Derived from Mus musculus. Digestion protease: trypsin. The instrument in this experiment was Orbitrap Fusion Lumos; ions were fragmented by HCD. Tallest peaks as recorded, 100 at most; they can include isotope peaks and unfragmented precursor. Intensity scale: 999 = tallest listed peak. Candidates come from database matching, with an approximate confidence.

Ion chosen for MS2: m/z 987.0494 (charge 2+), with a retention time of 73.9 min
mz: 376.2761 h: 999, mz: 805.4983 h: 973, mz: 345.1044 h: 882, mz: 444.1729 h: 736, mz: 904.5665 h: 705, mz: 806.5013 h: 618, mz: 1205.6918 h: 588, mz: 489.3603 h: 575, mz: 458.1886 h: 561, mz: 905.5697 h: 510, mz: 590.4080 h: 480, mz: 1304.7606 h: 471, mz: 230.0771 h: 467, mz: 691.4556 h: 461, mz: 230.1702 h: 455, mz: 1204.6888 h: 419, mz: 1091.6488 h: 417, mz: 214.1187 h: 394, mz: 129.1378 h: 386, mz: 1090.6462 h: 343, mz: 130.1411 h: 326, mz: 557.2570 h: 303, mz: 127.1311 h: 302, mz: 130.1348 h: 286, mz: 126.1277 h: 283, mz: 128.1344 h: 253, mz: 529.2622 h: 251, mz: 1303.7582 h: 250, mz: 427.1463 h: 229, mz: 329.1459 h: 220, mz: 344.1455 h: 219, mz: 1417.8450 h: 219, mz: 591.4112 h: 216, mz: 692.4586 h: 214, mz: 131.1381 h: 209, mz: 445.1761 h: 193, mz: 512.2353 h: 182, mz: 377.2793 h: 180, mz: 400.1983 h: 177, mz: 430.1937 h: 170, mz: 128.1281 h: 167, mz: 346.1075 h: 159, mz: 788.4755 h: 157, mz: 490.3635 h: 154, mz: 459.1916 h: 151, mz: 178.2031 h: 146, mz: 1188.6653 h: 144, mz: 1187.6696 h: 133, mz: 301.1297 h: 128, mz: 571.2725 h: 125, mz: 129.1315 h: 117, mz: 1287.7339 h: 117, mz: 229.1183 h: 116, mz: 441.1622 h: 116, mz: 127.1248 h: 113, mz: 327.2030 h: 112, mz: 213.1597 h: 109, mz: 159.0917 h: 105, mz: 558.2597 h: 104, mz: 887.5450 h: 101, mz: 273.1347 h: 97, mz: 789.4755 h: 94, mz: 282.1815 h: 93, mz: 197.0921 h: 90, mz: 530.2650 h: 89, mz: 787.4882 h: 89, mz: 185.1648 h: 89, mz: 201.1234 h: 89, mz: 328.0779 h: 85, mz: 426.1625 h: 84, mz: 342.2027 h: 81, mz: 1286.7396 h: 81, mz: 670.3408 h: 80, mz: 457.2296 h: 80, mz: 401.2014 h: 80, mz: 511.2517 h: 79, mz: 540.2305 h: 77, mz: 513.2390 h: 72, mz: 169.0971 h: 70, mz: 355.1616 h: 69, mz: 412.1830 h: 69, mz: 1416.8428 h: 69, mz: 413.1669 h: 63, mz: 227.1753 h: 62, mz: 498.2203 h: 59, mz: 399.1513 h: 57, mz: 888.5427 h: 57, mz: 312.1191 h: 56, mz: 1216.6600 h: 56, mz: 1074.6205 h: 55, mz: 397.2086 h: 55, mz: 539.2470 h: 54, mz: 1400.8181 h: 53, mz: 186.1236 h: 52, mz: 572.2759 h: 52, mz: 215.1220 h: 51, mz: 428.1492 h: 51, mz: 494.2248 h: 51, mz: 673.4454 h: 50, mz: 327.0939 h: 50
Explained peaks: y1 +K[TMT6plex] (376.2761); y2 +L (489.3603); y3 +T (590.4080); y4 +T (691.4556); y5 +N (805.4983); y6 +V (904.5665); y7 +W (1090.6462); y8 +N (1204.6888); y9 +V (1303.7582); y10 +I (1416.8428); b2 +VN (214.1187); b3 +D (329.1459); b4 +D (444.1729); b5 +I (557.2570); b6 +I (670.3408); y4-H2O (673.4454); y5-H2O (787.4882); y5-NH3 (788.4755); y6-NH3 (887.5450); y8-NH3 (1187.6696); y9-NH3 (1286.7396); b2-NH3 (197.0921); b3-NH3 (312.1191); b4-H2O (426.1625); b4-NH3 (427.1463); b5-H2O (539.2470); b5-NH3 (540.2305); a2 (186.1236); a5 (529.2622); int. IV-CO (185.1648); int. DI-CO (201.1234); int. IV (213.1597); int. II (227.1753); int. DI (229.1183); int. ND (230.0771); int. NW-CO (273.1347); int. NW (301.1297); int. IVN (327.2030); int. DII (342.2027); int. DDI (344.1455); int. NDD (345.1044); int. VNW (400.1983); int. DDII (457.2296); int. NDDI (458.1886); imm W (159.0917); cleaved tag (230.1702); reporter ion (126.1277); reporter ion (127.1248); reporter ion (127.1311); reporter ion (128.1281); reporter ion (128.1344); reporter ion (129.1315); reporter ion (129.1378); reporter ion (130.1348); reporter ion (130.1411); reporter ion (131.1381); b2 13C (215.1220); int. NDD 13C (346.1075); y1 13C (377.2793); int. VNW 13C (401.2014); b4-NH3 13C (428.1492); b4 13C (445.1761); int. NDDI 13C (459.1916); y2 13C (490.3635); a5 13C (530.2650); b5 13C (558.2597); y3 13C (591.4112); y4 13C (692.4586); y5-NH3 13C (789.4755); y5 13C (806.5013); y6-NH3 13C (888.5427); y6 13C (905.5697); y7 13C (1091.6488); y8-NH3 13C (1188.6653); y8 13C (1205.6918); y9-NH3 13C (1287.7339)
Candidates: {"VNDDIIVNWVNTTLK[TMT6plex]": "99%"}
Mods: a TMT 6/10/11-plex tag on K15
Monoisotopic mass: 1972.0832 Da
Bond coverage: 13 of 14
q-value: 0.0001
From protein: Plastin-2 (Lcp1, Q61233)
Organism: Mus musculus
Order not fixed by the main ion series: V1-N2